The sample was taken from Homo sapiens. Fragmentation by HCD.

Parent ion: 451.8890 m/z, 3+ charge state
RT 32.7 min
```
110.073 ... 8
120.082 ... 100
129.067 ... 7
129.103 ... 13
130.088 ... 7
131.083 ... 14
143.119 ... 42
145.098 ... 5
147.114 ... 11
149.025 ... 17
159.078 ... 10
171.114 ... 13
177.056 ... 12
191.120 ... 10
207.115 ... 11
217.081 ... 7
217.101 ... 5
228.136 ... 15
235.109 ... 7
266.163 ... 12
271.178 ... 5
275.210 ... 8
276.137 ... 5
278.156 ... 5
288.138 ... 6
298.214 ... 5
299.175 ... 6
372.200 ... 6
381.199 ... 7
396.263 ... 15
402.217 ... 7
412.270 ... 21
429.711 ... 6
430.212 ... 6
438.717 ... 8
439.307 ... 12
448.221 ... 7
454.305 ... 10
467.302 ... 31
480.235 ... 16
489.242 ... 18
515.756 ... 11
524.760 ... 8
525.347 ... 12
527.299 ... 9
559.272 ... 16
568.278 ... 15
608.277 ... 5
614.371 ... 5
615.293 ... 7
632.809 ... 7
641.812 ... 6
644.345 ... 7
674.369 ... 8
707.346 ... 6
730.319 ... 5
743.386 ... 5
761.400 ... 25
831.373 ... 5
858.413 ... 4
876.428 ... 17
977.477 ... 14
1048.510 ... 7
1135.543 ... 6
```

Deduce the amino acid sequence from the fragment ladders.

For precursor m/z 451.8890 and charge 3+: neutral mass 1352.645 Da.

Here is the y series, read from the C-terminus and starting from water plus a proton (19.018):
y1 147.114: +128.096 = K
y2 275.210: +128.096 = K
y3 412.270: +137.060 = H
y4 527.299: +115.029 = D
y5 674.369: +147.070 = F
y6 761.400: +87.031 = S
y7 876.428: +115.028 = D
y8 977.477: +101.049 = T
y9 1048.510: +71.033 = A
y10 1135.543: +87.033 = S
Intact peptide (MH+) less the final y ion: 218.11 = a gap consistent with A + F

Sequence with mass gaps: [218.11 Da]SATDSFDHKK.

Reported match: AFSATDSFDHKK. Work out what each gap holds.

Gap 218.11 -> AF (218.106)
The whole peptide comes to 1352.636 Da, against 1352.645 measured.

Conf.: 99%
Identified fragments: 147.114 is y1; 275.210 is y2; 412.270 is y3; 527.299 is y4; 674.369 is y5; 761.400 is y6; 381.199 is y6^2; 876.428 is y7; 438.717 is y7^2; 977.477 is y8; 489.242 is y8^2; 1048.510 is y9; 524.760 is y9^2; 1135.543 is y10; 568.278 is y10^2; 641.812 is y11^2; 129.103 is y1-18; 130.088 is y1-17; 743.386 is y6-18; 372.200 is y6-18^2; 858.413 is y7-18; 429.711 is y7-18^2; 480.235 is y8-18^2; 515.756 is y9-18^2; 559.272 is y10-18^2; 632.809 is y11-18^2; 288.138 is b3-18; 191.120 is a2; 131.083 is int(SA-28); 159.078 is int(SA); 207.115 is int(FS-28); 235.109 is int(FS); 266.163 is int(HK); 110.073 is imm. H; 120.082 is imm. F